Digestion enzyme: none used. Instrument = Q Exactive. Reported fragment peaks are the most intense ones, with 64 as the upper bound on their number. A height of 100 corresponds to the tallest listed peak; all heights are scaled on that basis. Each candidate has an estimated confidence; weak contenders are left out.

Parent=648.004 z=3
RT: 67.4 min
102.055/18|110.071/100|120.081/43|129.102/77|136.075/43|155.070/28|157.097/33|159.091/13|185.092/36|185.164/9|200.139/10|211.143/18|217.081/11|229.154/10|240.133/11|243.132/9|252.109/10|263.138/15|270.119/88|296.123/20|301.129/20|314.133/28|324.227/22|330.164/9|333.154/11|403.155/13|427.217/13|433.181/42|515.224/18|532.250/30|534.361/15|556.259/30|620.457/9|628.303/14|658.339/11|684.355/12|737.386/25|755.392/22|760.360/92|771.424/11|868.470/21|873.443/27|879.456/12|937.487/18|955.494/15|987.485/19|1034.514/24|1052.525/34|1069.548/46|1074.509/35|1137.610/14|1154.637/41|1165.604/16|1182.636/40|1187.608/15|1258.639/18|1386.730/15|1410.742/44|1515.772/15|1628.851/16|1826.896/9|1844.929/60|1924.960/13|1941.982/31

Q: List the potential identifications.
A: PSELEKALSNLIDVYHN, almost certain

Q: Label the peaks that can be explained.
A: 102.055 is immonium E | 110.071 is immonium H | 136.075 is immonium Y | 157.097 is a2 | 185.092 is b2 | 200.139 is internal KA | 217.081 is internal SE | 243.132 is internal EL | 252.109 is y2-H2O | 263.138 is internal VY | 270.119 is y2 | 296.123 is b3-H2O | 301.129 is internal YH | 314.133 is b3 | 330.164 is internal SEL | 427.217 is b4 | 433.181 is y3 | 515.224 is y4-NH3 | 532.250 is y4 | 556.259 is b5 | 684.355 is b6 | 737.386 is b7-H2O | 755.392 is b7 | 760.360 is y6 | 868.470 is b8 | 873.443 is y7 | 879.456 is y15^2 | 937.487 is b9-H2O | 987.485 is y8 | 1052.525 is b10-NH3 | 1069.548 is b10 | 1074.509 is y9 | 1154.637 is a11 | 1165.604 is b11-NH3 | 1182.636 is b11 | 1187.608 is y10 | 1258.639 is y11 | 1386.730 is y12 | 1410.742 is b13 | 1515.772 is y13 | 1628.851 is y14 | 1844.929 is y16 | 1941.982 is p

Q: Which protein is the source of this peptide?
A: Protein S100-A8 (S100a8, P27005), residues 2 to 18.